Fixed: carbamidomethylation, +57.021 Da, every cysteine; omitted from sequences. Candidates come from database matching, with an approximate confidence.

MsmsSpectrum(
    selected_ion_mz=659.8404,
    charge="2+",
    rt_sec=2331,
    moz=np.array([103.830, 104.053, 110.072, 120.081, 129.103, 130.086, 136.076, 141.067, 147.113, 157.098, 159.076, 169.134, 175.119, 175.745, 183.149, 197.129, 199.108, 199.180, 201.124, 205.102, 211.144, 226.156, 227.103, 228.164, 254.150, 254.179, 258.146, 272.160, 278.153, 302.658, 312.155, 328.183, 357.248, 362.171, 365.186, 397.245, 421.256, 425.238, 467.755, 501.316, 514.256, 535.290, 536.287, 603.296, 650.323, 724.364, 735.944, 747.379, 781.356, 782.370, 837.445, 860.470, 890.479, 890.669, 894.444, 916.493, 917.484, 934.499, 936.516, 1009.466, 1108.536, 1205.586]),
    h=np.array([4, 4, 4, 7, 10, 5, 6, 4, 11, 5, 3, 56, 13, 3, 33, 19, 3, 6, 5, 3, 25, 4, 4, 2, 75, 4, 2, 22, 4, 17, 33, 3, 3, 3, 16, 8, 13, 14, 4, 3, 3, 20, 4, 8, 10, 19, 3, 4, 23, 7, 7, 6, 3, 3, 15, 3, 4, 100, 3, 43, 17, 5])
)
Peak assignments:
147.113 y1 +K
278.153 y2 +M
365.186 y3 +S
535.290 y5 +GL
650.323 y6 +D
781.356 y7 +M
894.444 y8 +I
1009.466 y9 +D
1108.536 y10 +V
1205.586 y11 +P
603.296 y11^2+
211.144 b2 +IP
425.238 b4 +VD
129.103 y1-18
130.086 y1-17
183.149 a2
397.245 a4
258.146 internal GLS
312.155 internal PVD
104.053 imm. M
Assignment: IPVDIMDGLSMK
Confidence: very strong
Modified residues: none
Molecular formula: C57H99N13O18S2
Matched intensity: 40%
Backbone bonds with an ion: 10 of 11
Organism: Echinococcus multilocularis
Observed mass: 1317.666 Da
Probably co-isolated: GTLIPISTDFVR (2+), giving b2 159.076, y1 175.119, b3 272.160, y3 421.256, y6 724.364, y7 837.445, y8 934.499

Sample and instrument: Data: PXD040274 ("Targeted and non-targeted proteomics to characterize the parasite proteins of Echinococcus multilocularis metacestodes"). The material is from Echinococcus multilocularis. Sample details: material: metacestode vesicle tissue; method: nanoLC C18, Q Exactive, data-dependent label-free. The protease used was trypsin. MS/MS fragmentation: HCD.